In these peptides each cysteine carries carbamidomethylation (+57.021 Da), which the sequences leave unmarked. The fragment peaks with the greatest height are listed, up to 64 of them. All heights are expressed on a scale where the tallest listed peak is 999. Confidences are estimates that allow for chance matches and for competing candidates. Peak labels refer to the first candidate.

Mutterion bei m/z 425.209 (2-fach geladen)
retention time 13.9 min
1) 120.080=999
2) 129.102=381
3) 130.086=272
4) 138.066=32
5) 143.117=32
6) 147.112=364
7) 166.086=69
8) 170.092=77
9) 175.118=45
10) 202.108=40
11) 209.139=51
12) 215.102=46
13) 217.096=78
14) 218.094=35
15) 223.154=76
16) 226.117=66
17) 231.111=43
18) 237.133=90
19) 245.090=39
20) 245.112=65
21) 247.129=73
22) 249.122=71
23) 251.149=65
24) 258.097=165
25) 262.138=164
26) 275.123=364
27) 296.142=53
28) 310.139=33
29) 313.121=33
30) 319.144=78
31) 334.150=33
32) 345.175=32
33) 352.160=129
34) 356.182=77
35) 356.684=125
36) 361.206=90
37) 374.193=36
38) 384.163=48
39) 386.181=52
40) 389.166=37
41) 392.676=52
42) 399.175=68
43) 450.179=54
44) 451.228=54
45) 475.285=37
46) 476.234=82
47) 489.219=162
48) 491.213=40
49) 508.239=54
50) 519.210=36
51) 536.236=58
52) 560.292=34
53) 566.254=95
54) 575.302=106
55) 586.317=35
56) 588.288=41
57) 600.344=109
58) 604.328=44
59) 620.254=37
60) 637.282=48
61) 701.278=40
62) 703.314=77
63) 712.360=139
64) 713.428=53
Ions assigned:
147.112,y1 +K
262.138,y2 +D
361.206,y3 +V
476.234,y4 +D
575.302,y5 +V
712.360,y6 +H
356.684,y6^2
275.123,b2 +HH
374.193,b3 +V
489.219,b4 +D
245.112,b4^2
588.288,b5 +V
703.314,b6 +D
352.160,b6^2
129.102,y1-18
130.086,y1-17
356.182,b3-18
247.129,a2
560.292,a5
451.228,int. HVDV
Sequences that fit:
* HHVDVDK, 90%
Elemental formula: C36H56N12O12; Monoisotopic mass: 848.4141 Da; Matched intensity: 46%; Bond coverage: 6 of 6; Protein match: Titin (Ttn, A2ASS6); Organism: Mus musculus; Precursor neutral mass: 848.403 Da; Peptide ends: one end was not made by the enzyme; Order not shown by the fragments: none

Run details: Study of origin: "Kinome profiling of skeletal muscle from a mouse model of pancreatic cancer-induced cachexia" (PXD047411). Sample species: Mus musculus. Protease used: trypsin. Instrument and fragmentation method: Q Exactive HF, HCD.